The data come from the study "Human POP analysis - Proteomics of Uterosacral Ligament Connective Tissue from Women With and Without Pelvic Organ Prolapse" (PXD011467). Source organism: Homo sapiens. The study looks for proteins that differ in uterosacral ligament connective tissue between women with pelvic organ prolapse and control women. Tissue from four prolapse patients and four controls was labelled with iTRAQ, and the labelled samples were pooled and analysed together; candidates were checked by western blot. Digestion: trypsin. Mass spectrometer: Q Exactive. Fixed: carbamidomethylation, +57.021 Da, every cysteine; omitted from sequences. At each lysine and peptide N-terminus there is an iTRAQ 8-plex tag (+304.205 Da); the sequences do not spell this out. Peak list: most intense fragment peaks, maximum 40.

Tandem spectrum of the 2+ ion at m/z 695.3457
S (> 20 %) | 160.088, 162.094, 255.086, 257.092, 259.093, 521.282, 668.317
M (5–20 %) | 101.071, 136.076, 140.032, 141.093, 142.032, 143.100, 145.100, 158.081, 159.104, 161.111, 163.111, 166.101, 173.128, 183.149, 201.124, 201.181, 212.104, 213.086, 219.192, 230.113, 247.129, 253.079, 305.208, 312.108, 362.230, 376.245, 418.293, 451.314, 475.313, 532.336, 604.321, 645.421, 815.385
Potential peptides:
  TDM[Oxidation]FQTVDL (0.40)
  something else (0.60)
Measured neutral mass: 1388.677 Da
Matched peaks:
m/z 101.071: imm. Q
m/z 247.129: y2
m/z 521.282: b2
m/z 604.321: b3-64
m/z 668.317: b3
m/z 815.385: b4